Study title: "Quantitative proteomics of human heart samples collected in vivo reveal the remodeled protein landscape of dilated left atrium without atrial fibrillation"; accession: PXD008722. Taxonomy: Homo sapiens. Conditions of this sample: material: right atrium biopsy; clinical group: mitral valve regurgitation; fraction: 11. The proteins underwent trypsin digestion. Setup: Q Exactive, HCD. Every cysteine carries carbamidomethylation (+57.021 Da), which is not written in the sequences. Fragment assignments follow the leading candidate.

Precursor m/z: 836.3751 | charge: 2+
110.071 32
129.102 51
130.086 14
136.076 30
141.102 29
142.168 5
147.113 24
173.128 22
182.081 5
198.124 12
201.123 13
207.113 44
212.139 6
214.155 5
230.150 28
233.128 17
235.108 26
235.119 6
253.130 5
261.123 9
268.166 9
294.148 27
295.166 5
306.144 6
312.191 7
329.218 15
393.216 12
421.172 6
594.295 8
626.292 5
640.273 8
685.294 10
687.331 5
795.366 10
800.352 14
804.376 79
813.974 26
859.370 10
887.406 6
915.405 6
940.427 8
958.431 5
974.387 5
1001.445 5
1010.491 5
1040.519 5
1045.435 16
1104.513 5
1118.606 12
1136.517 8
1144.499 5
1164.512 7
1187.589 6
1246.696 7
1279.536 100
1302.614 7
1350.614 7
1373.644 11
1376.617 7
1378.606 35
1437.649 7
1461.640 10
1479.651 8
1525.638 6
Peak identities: 1279.54 [b10] | 804.38 [p-CH4SO(2+)] | 129.10 [y1-H2O] | 207.11 [a2] | 1378.61 [b11] | 136.08 [immonium Y] | 230.15 [y2-CH4SO] | 294.15 [y2] | 235.11 [b2] | 147.11 [y1] | 329.22 [y3-CH4SO] | 130.09 [y1-NH3] | 393.22 [y3] | 1373.64 [y11-CH4SO] | 1461.64 [b12-CH4SO] | 594.30 [y9-CH4SO(2+)] | 1136.52 [a9] | 640.27 [b10(2+)] | 1302.61 [y10-CH4SO] | 1350.61 [a11] | 1164.51 [b9] | 1437.65 [y11] | 887.41 [b7] | 421.17 [b4] | 1525.64 [b12] | 306.14 [b3] | 1187.59 [y9-CH4SO] | 626.29 [y9(2+)] | 1040.52 [y8-CH4SO] | 1001.45 [b8] | 1104.51 [y8]
Ranking:
1. AYADFYRNYDVM(+15.99)K [0.99]
Modified residues: oxidation on M12
Elemental formula: C76H106N18O23S
Matched intensity: 64%
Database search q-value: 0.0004
Source protein: Cytochrome c oxidase subunit 6C (COX6C, P09669)
Protein positions: 48-60
Observed mass: 1670.736 Da